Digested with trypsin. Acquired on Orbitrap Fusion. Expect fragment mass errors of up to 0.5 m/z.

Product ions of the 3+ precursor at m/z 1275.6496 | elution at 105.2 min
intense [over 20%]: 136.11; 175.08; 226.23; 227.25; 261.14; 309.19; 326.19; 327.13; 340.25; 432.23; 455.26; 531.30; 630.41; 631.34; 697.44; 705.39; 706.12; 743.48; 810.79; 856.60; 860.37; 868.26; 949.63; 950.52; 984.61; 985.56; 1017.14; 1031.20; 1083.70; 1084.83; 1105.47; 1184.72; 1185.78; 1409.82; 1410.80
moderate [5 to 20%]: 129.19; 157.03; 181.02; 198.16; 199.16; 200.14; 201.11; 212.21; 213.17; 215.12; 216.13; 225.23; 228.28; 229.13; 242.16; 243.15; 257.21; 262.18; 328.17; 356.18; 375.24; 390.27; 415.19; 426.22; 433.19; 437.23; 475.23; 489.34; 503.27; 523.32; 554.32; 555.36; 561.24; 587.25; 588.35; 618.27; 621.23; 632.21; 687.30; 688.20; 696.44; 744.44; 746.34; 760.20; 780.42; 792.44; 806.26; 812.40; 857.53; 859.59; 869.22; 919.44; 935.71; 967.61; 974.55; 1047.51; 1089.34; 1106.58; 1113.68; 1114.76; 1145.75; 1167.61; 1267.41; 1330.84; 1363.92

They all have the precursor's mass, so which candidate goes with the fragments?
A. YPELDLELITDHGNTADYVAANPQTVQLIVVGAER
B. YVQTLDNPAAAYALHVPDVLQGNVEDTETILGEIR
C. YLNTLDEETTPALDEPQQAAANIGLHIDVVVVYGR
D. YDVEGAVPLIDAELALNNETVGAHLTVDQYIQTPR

Result: A, YPELDLELITDHGNTADYVAANPQTVQLIVVGAER. Matched fragment ions of the b and y series: 21 for A, 6 for B, 2 for C and 2 for D.

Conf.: very strong, 99%
Interpreted peaks: 949.63 is b17 2+, 630.41 is y6, 432.23 is y4, 984.61 is y9, 743.48 is y7, 856.60 is y8, 175.08 is y1, 705.39 is y13 2+, 1083.70 is y10, 1410.80 is y13 M+1, 1409.82 is y13, 985.56 is y9 M+1, 1184.72 is y11, 136.11 is imm. Y, 531.30 is y5, 1031.20 is b18 2+, 261.14 is b2, 631.34 is y6 M+1, 1084.83 is y10 M+1, 860.37 is b7, 243.15 is b2-H2O, 618.27 is b5, 744.44 is y7 M+1, 475.23 is a4, 390.27 is b3, 433.19 is y4 M+1, 375.24 is y3, 415.19 is y4-NH3, 503.27 is b4, 857.53 is y8 M+1, 967.61 is y9-NH3